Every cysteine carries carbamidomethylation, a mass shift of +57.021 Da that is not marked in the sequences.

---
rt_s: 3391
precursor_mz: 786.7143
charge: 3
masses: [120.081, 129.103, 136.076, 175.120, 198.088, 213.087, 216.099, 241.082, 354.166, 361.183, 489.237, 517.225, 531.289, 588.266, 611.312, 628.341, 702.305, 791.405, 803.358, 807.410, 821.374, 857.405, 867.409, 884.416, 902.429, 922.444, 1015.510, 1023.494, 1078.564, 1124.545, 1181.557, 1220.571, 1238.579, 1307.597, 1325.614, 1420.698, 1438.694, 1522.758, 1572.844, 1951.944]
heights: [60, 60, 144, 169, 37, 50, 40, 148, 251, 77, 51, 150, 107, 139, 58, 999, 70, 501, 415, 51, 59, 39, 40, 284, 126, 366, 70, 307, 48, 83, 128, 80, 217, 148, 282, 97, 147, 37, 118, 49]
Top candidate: KDLYAN(+0.98)N(+0.98)VLSGGTTMYPGIADR
Reliability: 0.95
Close rivals: none
Formula: C102H160N26O36S
Monoisotopic mass: 2357.1209 Da
Share of listed intensity explained: 78%
Backbone bonds with an ion: 14 of 21
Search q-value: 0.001
Precursor neutral mass: 2357.121 Da
Peak assignments: 628.34 is y6, 791.41 is y7, 803.36 is b7-H2O, 922.44 is y8, 1023.49 is y9, 884.42 is y17²⁺, 1325.61 is y13, 1238.58 is y12, 175.12 is y1, 1307.60 is y13-H2O, 1438.69 is y14, 136.08 is imm. Y, 1181.56 is y11, 902.43 is b8-H2O, 531.29 is y5, 1420.70 is y14-H2O, 1124.55 is y10, 1220.57 is y12-H2O, 361.18 is y3, 1015.51 is b9-H2O, 821.37 is b7, 611.31 is y6-NH3, 216.10 is GGT internal, 198.09 is GGT-H2O internal

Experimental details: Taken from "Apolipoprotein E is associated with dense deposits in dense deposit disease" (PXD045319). The biological material was derived from Homo sapiens. Recorded for this sample: material: laser-microdissected glomeruli (FFPE kidney biopsy). The proteins had been digested by trypsin.